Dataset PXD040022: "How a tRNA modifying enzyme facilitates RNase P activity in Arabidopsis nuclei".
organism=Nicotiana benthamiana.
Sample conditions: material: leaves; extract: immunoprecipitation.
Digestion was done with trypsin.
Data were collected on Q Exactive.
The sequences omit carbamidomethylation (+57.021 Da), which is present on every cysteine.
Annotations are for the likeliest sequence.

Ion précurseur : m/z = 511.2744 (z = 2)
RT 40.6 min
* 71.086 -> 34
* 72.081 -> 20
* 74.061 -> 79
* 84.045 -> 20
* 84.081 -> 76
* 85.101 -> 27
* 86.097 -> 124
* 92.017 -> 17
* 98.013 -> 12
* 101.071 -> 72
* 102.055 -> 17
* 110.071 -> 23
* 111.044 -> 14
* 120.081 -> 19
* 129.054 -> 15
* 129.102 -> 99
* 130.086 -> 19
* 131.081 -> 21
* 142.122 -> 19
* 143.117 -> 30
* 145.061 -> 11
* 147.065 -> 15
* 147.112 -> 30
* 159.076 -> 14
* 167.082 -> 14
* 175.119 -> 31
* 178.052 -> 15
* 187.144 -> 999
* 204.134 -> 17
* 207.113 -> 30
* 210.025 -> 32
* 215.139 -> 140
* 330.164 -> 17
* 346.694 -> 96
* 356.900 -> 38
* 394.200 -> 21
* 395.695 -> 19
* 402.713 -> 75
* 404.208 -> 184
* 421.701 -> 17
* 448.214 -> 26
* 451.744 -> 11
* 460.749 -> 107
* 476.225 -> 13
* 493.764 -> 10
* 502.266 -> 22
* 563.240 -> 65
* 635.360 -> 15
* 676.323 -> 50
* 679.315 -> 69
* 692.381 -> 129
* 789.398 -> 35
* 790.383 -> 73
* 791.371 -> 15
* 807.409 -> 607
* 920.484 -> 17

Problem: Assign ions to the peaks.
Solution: y1 147.112; y2 204.134; y5 635.360; y6 692.381; y6++ 346.694; y7 807.409; y7++ 404.208; y8 920.484; y8++ 460.749; b2 215.139; b3 330.164; y1-H2O 129.102; y1-NH3 130.086; y7-NH3 790.383; y7-NH3++ 395.695; a1 74.061; a2 187.144; precursor-H2O++ 502.266; internal-N[Deamidated]GFR 476.225; immonium Q-NH3 84.045; immonium K-NH3 84.081; immonium L/I 86.097; immonium Q 101.071; immonium F 120.081

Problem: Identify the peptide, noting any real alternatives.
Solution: TLN[Deamidated]GFRQGK (99%)

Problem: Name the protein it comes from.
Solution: RNA helicase (LOC104237112, A0A1U7XSN0, Nicotiana sylvestris), residues 393 to 401 (other genes whose proteins hold it: 1).

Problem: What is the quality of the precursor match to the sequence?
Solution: The expected m/z is 511.2749, making the error -1.0 ppm.

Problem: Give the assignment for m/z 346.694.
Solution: m/z 346.694 corresponds to y6++, i.e. the last 6 residues (GFRQGK), charge 2+.